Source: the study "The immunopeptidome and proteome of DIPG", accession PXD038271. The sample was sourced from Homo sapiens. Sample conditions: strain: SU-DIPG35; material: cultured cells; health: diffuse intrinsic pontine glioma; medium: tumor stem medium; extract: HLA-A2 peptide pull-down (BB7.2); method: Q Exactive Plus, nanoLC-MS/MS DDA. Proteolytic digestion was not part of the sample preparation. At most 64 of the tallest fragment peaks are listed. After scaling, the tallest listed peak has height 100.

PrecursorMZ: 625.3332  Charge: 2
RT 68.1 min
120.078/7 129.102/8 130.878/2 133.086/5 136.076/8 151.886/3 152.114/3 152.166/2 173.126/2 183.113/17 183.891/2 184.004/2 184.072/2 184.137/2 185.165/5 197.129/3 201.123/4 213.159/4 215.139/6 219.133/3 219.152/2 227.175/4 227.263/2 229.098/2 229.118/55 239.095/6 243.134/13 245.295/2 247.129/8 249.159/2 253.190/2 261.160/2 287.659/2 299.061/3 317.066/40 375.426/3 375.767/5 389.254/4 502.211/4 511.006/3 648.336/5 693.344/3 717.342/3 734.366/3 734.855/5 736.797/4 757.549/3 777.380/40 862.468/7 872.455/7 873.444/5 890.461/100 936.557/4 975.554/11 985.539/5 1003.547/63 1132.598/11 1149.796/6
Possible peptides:
1. KLFSGDELLEV | 99%
PTMs: none; Chemical formula: C57H92N12O19; Monoisotopic mass: 1248.6602 Da; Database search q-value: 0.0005; Source protein: Multiple PDZ domain protein (MPDZ, O75970); Position in protein: 592-602; Residues whose order the peaks leave open: K1-F3, S4-D6
Interpreted peaks:
Imm-F 120.078
int(EL-CO) 215.139
int(LL) 227.175
y2-H2O 229.118
int(EL) 243.134
y2 247.129
int(LF) 261.160
b3 389.254
b6 648.336
b7 777.380
a8 862.468
b8-H2O 872.455
b8-NH3 873.444
b8 890.461
a9 975.554
b9-H2O 985.539
b9 1003.547
b10 1132.598